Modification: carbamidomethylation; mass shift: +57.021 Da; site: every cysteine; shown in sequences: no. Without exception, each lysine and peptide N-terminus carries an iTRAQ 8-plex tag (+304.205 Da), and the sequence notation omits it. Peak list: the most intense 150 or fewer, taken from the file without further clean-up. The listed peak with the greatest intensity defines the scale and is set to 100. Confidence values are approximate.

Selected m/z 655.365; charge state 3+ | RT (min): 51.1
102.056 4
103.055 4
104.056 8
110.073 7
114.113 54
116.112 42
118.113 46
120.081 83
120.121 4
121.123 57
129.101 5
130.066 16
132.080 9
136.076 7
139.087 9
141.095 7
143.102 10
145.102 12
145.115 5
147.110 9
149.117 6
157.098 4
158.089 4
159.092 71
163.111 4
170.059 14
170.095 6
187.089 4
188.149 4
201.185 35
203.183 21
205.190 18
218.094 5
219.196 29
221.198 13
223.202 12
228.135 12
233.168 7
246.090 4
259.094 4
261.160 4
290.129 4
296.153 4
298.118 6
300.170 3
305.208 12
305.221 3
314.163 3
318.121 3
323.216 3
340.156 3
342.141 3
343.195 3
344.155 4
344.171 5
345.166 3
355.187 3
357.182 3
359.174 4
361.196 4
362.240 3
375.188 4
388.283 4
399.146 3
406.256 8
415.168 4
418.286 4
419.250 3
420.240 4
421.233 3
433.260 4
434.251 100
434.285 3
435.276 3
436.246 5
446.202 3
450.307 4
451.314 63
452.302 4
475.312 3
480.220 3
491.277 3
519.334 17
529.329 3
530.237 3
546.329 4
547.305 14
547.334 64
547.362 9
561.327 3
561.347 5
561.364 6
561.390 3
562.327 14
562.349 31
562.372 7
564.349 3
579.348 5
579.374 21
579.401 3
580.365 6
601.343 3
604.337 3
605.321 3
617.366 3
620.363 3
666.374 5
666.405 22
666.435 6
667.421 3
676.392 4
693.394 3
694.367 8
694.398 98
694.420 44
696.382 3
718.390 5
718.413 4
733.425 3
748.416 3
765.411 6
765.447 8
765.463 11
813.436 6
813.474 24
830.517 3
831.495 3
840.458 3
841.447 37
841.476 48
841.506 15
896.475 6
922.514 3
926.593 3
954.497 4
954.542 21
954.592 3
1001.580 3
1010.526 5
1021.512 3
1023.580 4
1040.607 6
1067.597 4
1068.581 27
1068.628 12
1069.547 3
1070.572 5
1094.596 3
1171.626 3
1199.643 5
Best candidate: ELFFINMWQK
Reliability: confident, 99%
PTMs: only the fixed ones | Chemical formula: C80[13C]14H142N20[15N]2O21S | Calculated monoisotopic mass: 1963.0851 Da | Intensity explained: 52% | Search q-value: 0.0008 | Protein: Integrin subunit alpha 9 (ITGA9, A0ABI7WT16) | Residues: 680-689 | Order not fixed by the main ion series: none
Assigned peaks: b1 434.251 | b3 694.398 | imm(W) 159.092 | b2 547.334 | y1 451.314 | tag reporter 121.123 | tag reporter 114.113 | b4 841.476 | tag reporter 118.113 | tag reporter 116.112 | y2-NH3 562.349 | b6 1068.581 | a4 813.474 | a3 666.405 | b5 954.542 | y2 579.374 | a2 519.334 | cleaved tag 305.208 | y3 765.463 | a1 406.256 | y2-H2O 561.364 | y4 896.475 | y5 1010.526 | b7 1199.643 | int(NM-CO) 218.094 | b3-H2O 676.392 | tag reporter 120.121 | int(INM) 359.174 | int(NM) 246.090 | b2-H2O 529.329 | y3-NH3 748.416 | y1-NH3 434.285

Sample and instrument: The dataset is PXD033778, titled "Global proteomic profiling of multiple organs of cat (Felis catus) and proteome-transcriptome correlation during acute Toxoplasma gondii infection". Species: Felis catus. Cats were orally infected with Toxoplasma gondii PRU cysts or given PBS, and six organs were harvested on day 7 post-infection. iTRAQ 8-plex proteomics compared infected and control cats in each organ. Sample conditions: time: 7 days post-infection. Cleavage enzyme: trypsin. Data acquired on TripleTOF 5600.